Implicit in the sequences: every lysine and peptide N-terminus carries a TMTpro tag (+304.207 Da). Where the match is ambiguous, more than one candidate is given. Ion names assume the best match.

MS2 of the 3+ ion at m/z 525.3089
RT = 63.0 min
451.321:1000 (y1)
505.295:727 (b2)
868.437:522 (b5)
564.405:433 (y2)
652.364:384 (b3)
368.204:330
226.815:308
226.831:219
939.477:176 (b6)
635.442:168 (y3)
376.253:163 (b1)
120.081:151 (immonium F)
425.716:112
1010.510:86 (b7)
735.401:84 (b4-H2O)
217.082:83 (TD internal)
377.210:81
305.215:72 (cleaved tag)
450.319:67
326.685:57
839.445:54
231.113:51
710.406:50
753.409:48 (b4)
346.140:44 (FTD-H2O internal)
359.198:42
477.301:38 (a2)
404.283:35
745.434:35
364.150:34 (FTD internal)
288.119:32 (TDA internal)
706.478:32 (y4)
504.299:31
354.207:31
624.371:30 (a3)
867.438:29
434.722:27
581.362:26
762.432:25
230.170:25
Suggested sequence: AQ[Deamidated]FTDAAIK, 99%
Formula: C59[13C]14H118N12[15N]4O21
Theoretical neutral mass: 1572.9009 Da
Intensity explained: 72%
Bonds covered: 8 of 8
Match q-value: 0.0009

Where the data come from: For digestion, trypsin was used. Acquisition instrument: Orbitrap Fusion Lumos.